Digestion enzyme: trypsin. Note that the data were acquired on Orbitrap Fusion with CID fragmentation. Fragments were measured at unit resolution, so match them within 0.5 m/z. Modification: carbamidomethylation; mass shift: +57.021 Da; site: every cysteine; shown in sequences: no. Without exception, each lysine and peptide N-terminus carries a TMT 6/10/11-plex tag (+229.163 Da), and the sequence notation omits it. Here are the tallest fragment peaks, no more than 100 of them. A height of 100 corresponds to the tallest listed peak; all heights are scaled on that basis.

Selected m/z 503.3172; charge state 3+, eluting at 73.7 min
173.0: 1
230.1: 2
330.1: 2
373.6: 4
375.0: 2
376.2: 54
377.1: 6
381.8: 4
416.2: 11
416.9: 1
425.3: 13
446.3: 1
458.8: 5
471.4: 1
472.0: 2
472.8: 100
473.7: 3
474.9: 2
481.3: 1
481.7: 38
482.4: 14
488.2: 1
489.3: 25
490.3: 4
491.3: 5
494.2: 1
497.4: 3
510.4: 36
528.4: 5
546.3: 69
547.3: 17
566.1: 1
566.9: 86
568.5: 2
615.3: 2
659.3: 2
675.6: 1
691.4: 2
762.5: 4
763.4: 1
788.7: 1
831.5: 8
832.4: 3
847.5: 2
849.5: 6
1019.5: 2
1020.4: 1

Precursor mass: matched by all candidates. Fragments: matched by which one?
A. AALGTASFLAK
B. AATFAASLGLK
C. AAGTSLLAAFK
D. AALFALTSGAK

B, namely AATFAASLGLK. Ion types: b and y; matched: 2 for A, 12 for B, 4 for C and 2 for D.

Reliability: secure
Interpreted peaks:
376.2 y1
377.1 y1 isotope
381.8 b6++
416.2 b7-H2O++
425.3 b7++
472.8 b8-H2O++
481.7 b8++
489.3 y2
490.3 y2 isotope
497.4 precursor-H2O+++
510.4 b9++
528.4 y3-H2O
546.3 y3
547.3 y3 isotope
566.9 b10++
691.4 b5
762.5 b6
763.4 b6 isotope
831.5 b7-H2O
832.4 b7-H2O isotope
849.5 b7
1019.5 b9
1020.4 b9 isotope